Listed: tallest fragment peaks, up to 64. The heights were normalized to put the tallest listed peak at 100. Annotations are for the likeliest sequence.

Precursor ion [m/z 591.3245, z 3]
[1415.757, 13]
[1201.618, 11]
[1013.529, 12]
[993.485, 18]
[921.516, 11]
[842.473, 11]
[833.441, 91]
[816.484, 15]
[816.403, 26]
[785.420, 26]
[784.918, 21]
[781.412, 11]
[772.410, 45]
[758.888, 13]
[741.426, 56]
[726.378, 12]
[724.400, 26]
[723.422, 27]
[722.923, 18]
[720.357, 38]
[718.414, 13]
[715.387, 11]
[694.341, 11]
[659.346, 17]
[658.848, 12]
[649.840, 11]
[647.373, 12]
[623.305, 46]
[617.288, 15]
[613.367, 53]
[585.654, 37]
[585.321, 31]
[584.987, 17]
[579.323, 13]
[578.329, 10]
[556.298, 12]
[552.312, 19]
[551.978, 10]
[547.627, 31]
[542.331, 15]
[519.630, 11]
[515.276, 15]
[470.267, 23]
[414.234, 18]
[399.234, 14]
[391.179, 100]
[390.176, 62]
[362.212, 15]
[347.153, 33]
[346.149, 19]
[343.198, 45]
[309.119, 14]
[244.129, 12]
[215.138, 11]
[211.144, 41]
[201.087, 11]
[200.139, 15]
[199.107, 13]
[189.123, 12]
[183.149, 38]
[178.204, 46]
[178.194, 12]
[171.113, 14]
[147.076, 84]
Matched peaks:
y1+ +Q: 147.076
y3+ +PV: 343.198
y4+ +A: 414.234
y5+ +K: 542.331
y6+ +A: 613.367
y7+ +Q: 741.426
y8+ +T: 842.473
y9++ +P: 470.267
y15++: 781.412
b2+ +IP: 211.144
b6+: 647.373
b7+ +A: 718.414
b8+ +D: 833.441
b14++: 715.387
y7-NH3+: 724.400
y9-H2O+: 921.516
y15-H2O++: 772.410
b10-H2O+: 1013.529
a2+: 183.149
precursor-H2O+++: 585.321
precursor-NH3+++: 585.654
int(PT-CO): 171.113
int(PT): 199.107
int(AK): 200.139
int(QAKA): 399.234
int(PPELAD): 623.305
Top candidate: IPPPELADPTQAKAPVQ 99%
Modified residues: none; Calculated monoisotopic mass: 1770.9516 Da; Mass error: +0.0 ppm; Share of listed intensity explained: 50%; Cleavages seen: 11 of 16; From protein: Dienelactone hydrolase domain-containing protein (LOC112292979, A0A2K1J7B0); Protein positions: 223-239; Protein's organism: Physcomitrium patens; Precursor neutral mass: 1770.952 Da

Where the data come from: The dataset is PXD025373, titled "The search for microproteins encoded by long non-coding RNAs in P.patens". Taxonomy: Physcomitrium patens. Endogenous peptide extraction as described previously; LC-MS/MS on a Q Exactive HF. Conditions of this sample: material: gametophore; extract: endogenous peptides. Enzyme: none (no digestion step). Spectra from Q Exactive HF, fragmentation method HCD.